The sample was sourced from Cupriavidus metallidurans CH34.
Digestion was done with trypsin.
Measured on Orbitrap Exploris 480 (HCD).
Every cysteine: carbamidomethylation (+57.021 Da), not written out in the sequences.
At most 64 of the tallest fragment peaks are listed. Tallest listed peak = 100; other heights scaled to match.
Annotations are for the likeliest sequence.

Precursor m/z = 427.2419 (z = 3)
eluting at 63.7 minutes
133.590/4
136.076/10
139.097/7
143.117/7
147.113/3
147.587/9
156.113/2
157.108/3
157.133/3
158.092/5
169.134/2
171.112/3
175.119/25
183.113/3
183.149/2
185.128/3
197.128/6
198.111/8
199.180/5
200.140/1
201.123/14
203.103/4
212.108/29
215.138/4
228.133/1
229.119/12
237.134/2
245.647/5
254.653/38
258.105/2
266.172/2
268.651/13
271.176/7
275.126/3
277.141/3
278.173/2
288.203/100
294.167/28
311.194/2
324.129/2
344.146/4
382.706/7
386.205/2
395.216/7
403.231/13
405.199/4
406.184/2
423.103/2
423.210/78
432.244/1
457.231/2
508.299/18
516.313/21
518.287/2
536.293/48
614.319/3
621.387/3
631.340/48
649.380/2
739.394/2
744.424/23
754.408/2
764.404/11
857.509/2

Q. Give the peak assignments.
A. b2++ (147.59) | y1-H2O (157.11) | y1-NH3 (158.09) | y1 (175.12) | int. ID-CO (201.12) | b3-H2O++ (203.10) | b3++ (212.11) | int. ID (229.12) | a2 (266.17) | b4++ (268.65) | y2-NH3 (271.18) | b2-NH3 (277.14) | y2 (288.20) | b2 (294.17) | int. DLD (344.15) | b6++ (382.71) | y3-NH3 (386.21) | a3 (395.22) | y3 (403.23) | b3-H2O (405.20) | b3-NH3 (406.18) | b3 (423.21) | int. IDLD (457.23) | a4 (508.30) | y4 (516.31) | b4-H2O (518.29) | b4 (536.29) | y5-NH3 (614.32) | a5 (621.39) | y5 (631.34) | b5 (649.38) | y6 (744.42) | b6 (764.40) | y7 (857.51)

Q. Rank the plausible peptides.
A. RHEIIDLDLR (99%)

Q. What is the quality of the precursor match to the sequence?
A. Expected m/z 427.2421; deviation -0.4 ppm.

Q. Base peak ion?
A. The signal at m/z 288.203 corresponds to y2, namely the last 2 residues (LR), charge 1+.

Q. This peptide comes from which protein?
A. 7-cyano-7-deazaguanine synthase (queC, Q1LJY1), residues 58 to 67.